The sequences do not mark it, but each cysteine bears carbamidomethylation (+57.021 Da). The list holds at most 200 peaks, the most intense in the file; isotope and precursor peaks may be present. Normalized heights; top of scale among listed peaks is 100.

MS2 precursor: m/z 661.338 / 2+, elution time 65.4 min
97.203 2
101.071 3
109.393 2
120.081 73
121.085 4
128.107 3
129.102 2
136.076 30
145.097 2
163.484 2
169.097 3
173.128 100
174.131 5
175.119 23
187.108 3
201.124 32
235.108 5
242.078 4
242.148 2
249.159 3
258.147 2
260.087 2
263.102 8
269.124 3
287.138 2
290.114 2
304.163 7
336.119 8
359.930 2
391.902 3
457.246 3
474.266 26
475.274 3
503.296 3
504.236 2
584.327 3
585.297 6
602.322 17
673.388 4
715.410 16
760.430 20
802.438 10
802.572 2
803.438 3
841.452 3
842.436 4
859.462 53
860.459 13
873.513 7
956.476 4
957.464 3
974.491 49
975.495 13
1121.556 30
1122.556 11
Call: SLFDGSLQGIER [99%]
Modifications: none | Monoisotopic mass: 1320.6674 Da | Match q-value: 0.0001 | Residues whose order the peaks leave open: S1-L2, G9-I10
Fragment assignments:
| m/z | ion |
|---|---|
| 101.071 | imm(Q) |
| 120.081 | imm(F) |
| 121.085 | imm(F) iso1 |
| 173.128 | a2 |
| 174.131 | a2 iso1 |
| 175.119 | y1 |
| 201.124 | b2 |
| 235.108 | int(FD-CO) |
| 242.078 | int(DGS-H2O) |
| 242.148 | int(LQ) |
| 260.087 | int(DGS) |
| 263.102 | int(FD) |
| 287.138 | y2-NH3 |
| 304.163 | y2 |
| 474.266 | y4 |
| 475.274 | y4 iso1 |
| 585.297 | y5-NH3 |
| 602.322 | y5 |
| 715.410 | y6 |
| 802.438 | y7 |
| 803.438 | y7 iso1 |
| 841.452 | y8-H2O |
| 842.436 | y8-NH3 |
| 859.462 | y8 |
| 860.459 | y8 iso1 |
| 956.476 | y9-H2O |
| 957.464 | y9-NH3 |
| 974.491 | y9 |
| 975.495 | y9 iso1 |
| 1121.556 | y10 |
| 1122.556 | y10 iso1 |

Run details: Protease used: trypsin. The instrument was Q Exactive, and the fragmentation method was HCD.